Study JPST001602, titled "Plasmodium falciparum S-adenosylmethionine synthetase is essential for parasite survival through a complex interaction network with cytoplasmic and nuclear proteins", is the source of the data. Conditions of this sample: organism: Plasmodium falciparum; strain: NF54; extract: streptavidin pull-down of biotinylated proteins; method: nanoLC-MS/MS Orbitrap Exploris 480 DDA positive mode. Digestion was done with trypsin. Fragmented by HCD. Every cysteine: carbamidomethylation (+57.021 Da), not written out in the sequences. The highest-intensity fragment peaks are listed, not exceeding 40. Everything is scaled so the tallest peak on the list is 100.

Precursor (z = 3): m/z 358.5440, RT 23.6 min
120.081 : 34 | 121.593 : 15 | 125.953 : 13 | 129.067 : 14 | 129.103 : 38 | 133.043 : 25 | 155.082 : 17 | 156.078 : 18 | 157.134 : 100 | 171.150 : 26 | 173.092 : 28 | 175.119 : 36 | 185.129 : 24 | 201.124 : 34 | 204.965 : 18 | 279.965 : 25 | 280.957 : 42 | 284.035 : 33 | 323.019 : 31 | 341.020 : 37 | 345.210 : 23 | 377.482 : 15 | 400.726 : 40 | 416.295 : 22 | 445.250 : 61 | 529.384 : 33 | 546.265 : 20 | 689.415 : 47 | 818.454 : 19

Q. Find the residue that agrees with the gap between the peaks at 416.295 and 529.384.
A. The spacing comes out at 113.089. That corresponds to leucine or isoleucine (L/I), residue mass 113.084.

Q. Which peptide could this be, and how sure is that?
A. ALAECLLKR [confident]

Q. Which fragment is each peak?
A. imm(C(cam)) 133.043 | a2 157.134 | y1 175.119 | b2 185.129 | y5++ 345.210 | y6-H2O++ 400.726 | y3 416.295 | y7++ 445.250 | y4 529.384 | y5 689.415 | y6 818.454

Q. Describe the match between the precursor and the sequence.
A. The m/z calculates to 358.5427, so the error is +3.6 ppm.